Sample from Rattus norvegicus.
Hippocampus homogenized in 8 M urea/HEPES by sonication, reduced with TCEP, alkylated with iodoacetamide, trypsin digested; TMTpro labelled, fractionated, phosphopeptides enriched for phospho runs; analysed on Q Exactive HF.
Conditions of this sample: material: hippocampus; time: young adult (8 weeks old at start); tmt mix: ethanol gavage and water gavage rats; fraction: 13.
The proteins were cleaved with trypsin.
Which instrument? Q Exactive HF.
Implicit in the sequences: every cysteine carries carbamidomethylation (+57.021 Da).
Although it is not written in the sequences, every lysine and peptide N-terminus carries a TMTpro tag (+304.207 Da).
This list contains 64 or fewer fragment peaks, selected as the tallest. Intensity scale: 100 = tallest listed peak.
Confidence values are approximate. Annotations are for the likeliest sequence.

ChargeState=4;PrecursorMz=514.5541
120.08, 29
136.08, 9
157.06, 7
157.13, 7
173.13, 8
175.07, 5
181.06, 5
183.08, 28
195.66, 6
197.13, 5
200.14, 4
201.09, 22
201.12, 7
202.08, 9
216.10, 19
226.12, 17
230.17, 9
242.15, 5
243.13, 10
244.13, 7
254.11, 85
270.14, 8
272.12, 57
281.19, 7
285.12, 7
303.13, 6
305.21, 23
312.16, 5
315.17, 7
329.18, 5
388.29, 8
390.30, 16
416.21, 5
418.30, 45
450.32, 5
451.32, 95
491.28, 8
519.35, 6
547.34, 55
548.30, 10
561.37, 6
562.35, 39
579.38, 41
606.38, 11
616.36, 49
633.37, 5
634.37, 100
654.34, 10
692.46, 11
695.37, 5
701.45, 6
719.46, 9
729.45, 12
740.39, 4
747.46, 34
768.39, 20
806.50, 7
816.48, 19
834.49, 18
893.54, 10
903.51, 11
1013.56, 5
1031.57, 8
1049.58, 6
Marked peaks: y_1 +K = 451.32 | y_2 +Q = 579.38 | y_3 +L = 692.46 | y_4 +N = 806.50 | y_5 +S = 893.54 | b_1 +I = 418.30 | b_2 +E = 547.34 | b_3 +S = 634.37 | b_4 +L = 747.46 | b_5 +S = 834.49 | b_7 +SQ = 1049.58 | y_2-H2O = 561.37 | y_2-NH3 = 562.35 | b_3-H2O = 616.36 | b_4-H2O = 729.45 | b_5-H2O = 816.48 | b_6-H2O = 903.51 | b_7-H2O = 1031.57 | a_1 = 390.30 | a_2 = 519.35 | a_3 = 606.38 | a_4 = 719.46 | int SS-H2O = 157.06 | int SL-CO = 173.13 | int SS = 175.07 | int SL = 201.12 | int SN = 202.08 | int SQ = 216.10 | int QL = 242.15 | int SSQ-H2O = 285.12 | int SSQ = 303.13 | int LSN = 315.17 | int SQL = 329.18 | int LSSQ = 416.21 | whole tag = 305.21
Ranked matches:
* IESLSSQLSNLQK (almost certain, 99%)
Elemental formula: C77[13C]14H157N19[15N]4O29; Error: +0.2 ppm; Order not fixed by the main ion series: S6-Q7